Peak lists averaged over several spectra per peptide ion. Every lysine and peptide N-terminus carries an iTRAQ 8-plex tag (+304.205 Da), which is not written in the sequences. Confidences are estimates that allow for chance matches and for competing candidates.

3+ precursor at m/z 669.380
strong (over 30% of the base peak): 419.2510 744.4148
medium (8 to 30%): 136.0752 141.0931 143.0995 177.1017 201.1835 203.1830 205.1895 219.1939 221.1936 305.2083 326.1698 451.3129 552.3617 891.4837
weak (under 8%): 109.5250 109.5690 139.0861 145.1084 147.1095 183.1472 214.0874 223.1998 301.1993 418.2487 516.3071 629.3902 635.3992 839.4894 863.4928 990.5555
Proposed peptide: NPIDFVLGFM[Oxidation]TK (0.99)
Formula: C79[13C]14H148N20[15N]2O24S
Intensity explained: 61%
Bonds covered: 8 of 11
Fragment matches: 419.2510 b1 | 744.4148 b4 | 451.3129 y1 | 326.1698 int. PID | 891.4837 b5 | 552.3617 y2 | 305.2083 cleaved tag | 516.3071 b2 | 990.5555 b6 | 839.4894 y5-CH4SO | 629.3902 b3 | 635.3992 y3-CH4SO | 863.4928 a5

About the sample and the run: The origin of the sample is Arabidopsis thaliana. Precursors were fragmented using HCD.